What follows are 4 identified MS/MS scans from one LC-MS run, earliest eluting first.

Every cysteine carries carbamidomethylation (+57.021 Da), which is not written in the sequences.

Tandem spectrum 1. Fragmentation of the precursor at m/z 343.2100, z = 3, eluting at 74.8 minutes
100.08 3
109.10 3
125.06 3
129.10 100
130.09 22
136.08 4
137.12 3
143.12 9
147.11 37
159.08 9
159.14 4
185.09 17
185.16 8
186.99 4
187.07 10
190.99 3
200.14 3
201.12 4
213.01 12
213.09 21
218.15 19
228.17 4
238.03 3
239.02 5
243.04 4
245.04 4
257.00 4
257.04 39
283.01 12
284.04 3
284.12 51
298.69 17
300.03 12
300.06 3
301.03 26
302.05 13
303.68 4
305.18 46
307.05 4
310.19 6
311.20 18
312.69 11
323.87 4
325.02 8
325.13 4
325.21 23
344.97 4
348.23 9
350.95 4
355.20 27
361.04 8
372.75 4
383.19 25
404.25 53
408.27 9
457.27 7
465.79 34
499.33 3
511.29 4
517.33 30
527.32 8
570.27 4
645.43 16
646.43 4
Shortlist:
1. PDAVKIVSAK - secure
Modified residues: none
Monoisotopic mass: 1026.6073 Da
Observed mass: 1026.608 Da
What each peak is:
  147.11 y1 +K
  218.15 y2 +A
  305.18 y3 +S
  404.25 y4 +V
  517.33 y5 +I
  645.43 y6 +K
  372.75 y7(2+) +V
  408.27 y8(2+) +A
  465.79 y9(2+) +D
  213.09 b2 +PD
  284.12 b3 +A
  383.19 b4 +V
  511.29 b5 +K
  312.69 b6(2+) +I
  129.10 y1-H2O
  130.09 y1-NH3
  200.14 y2-H2O
  201.12 y2-NH3
  499.33 y5-H2O
  457.27 y9-NH3(2+)
  303.68 b6-H2O(2+)
  185.09 a2
  355.20 a4
  159.08 int. SA
  187.07 int. DA
  228.17 int. VK

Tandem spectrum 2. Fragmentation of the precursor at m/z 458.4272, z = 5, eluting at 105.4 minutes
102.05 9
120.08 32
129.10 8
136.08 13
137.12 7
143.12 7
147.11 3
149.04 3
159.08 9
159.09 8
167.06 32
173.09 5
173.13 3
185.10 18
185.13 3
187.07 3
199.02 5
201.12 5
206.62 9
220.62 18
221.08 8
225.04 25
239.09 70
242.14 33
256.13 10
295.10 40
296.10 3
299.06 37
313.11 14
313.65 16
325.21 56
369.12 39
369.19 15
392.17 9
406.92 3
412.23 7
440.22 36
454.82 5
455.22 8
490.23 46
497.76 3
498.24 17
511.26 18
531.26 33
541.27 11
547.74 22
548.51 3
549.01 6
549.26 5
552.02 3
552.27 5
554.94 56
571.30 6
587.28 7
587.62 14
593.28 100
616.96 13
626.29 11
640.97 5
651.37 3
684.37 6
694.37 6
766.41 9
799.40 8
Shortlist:
1. PRDAADAVRELDGRTLCGCR - secure
Modified residues: only the fixed ones
Monoisotopic mass: 2287.0910 Da
Observed mass: 2287.100 Da
What each peak is:
  392.17 y3 +GCR
  490.23 y8(2+)
  547.74 y9(2+) +D
  498.24 y12(3+) +REL
  531.26 y13(3+) +V
  554.94 y14(3+) +A
  593.28 y15(3+) +D
  616.96 y16(3+) +A
  369.19 b3 +PRD
  185.10 b3(2+)
  440.22 b4 +A
  220.62 b4(2+)
  511.26 b5 +A
  256.13 b5(2+)
  626.29 b6 +D
  313.65 b6(2+)
  541.27 b10(2+)
  454.82 parent-H2O(5+)
  159.08 int. DA-CO
  187.07 int. DA
  102.05 Imm-E

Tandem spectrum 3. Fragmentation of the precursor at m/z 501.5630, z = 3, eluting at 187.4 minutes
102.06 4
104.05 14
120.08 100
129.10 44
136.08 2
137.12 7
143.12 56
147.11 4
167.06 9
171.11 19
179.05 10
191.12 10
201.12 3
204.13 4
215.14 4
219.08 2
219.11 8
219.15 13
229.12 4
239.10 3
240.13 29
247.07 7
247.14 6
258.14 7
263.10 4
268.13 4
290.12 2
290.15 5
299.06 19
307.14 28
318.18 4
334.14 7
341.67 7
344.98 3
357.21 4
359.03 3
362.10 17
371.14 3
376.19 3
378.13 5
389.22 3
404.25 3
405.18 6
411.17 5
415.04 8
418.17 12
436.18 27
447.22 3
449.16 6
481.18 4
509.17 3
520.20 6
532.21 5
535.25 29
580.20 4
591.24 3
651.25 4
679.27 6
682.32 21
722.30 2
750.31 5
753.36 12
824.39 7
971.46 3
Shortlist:
1. AVMDDFAAFVEKC - secure
Modified residues: only the fixed ones
Monoisotopic mass: 1501.6581 Da
Observed mass: 1501.667 Da
What each peak is:
  179.05 y1 +C
  307.14 y2 +K
  436.18 y3 +E
  535.25 y4 +V
  268.13 y4(2+)
  682.32 y5 +F
  341.67 y5(2+)
  753.36 y6 +A
  824.39 y7 +A
  971.46 y8 +F
  171.11 b2 +AV
  532.21 b5 +MDD
  679.27 b6 +F
  750.31 b7 +A
  290.12 y2-NH3
  418.17 y3-H2O
  143.12 a2
  191.12 int. FA-CO
  201.12 int. VE-CO
  219.08 int. MD-CO
  219.11 int. FA
  219.15 int. FV-CO
  229.12 int. VE
  240.13 int. EK-H2O
  247.07 int. MD
  247.14 int. FV
  258.14 int. EK
  263.10 int. DF
  290.15 int. FAA
  318.18 int. AFV
  334.14 int. DFA
  357.21 int. VEK
  362.10 int. MDD
  376.19 int. FVE
  378.13 int. DDF
  389.22 int. AAFV
  405.18 int. DFAA
  447.22 int. AFVE
  449.16 int. DDFA
  509.17 int. MDDF
  102.06 Imm-E
  104.05 Imm-M
  120.08 Imm-F

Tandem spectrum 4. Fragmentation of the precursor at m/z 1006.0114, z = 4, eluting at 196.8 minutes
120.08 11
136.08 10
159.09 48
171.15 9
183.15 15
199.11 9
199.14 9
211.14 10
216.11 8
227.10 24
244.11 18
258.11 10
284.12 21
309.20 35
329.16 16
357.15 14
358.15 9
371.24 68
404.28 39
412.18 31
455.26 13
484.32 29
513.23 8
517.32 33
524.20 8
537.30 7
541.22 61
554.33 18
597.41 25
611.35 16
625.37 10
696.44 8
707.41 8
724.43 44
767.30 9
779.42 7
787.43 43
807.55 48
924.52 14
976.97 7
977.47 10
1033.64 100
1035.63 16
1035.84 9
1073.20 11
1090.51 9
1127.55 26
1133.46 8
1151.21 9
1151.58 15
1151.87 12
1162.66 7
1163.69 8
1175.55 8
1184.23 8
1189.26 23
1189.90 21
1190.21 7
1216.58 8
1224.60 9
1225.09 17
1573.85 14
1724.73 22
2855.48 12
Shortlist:
1. VVAQGVGIPEDSIFTM(ox)ADRGECVPGEQEPEPILIPRV - probable
Modified residues: oxidation on M16
Monoisotopic mass: 4019.9973 Da
Observed mass: 4020.016 Da
What each peak is:
  371.24 y3 +PRV
  484.32 y4 +I
  597.41 y5 +L
  807.55 y7 +PI
  404.28 y7(2+)
  1033.64 y9 +PE
  517.32 y9(2+)
  1573.85 y14
  787.43 y14(2+)
  199.14 b2 +VV
  455.26 b5 +AQG
  554.33 b6 +V
  611.35 b7 +G
  724.43 b8 +I
  1224.60 b23(2+)
  537.30 b6-NH3
  707.41 b8-NH3
  171.15 a2
  696.44 a8
  183.15 int. IP-CO
  199.11 int. PE-CO
  211.14 int. IP
  227.10 int. PE
  258.11 int. EQ
  284.12 int. PGE
  329.16 int. DRG
  412.18 int. PGEQ
  541.22 int. PGEQE
  120.08 Imm-F
  1225.09 b23(2+) iso1

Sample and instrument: Organism(s): Homo sapiens. Method used for fragmentation: HCD.